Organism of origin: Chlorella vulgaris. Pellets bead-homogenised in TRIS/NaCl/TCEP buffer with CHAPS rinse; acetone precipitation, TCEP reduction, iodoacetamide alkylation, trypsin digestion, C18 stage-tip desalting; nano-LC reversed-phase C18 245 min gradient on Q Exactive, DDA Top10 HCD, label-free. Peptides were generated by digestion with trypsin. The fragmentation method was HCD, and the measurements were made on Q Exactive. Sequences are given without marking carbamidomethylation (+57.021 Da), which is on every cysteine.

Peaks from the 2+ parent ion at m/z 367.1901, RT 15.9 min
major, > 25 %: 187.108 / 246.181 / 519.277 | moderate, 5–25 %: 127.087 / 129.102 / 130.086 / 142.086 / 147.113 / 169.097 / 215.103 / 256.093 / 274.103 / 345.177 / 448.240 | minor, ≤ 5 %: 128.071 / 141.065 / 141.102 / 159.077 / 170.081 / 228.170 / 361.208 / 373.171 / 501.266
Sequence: DVASDVK (confidence 99%)
Elemental formula: C30H52N8O13 | Precursor error: +0.4 ppm | Matched intensity: 89% | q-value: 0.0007 | Stretches of unproven order: D1-V2
Annotation: 147.113: y1; 246.181: y2; 361.208: y3; 448.240: y4; 519.277: y5; 215.103: b2; 373.171: b4; 129.102: y1-H2O; 130.086: y1-NH3; 228.170: y2-H2O; 501.266: y5-H2O; 187.108: a2; 345.177: a4; 141.065: int(AS-H2O); 159.077: int(AS); 256.093: int(ASD-H2O); 274.103: int(ASD)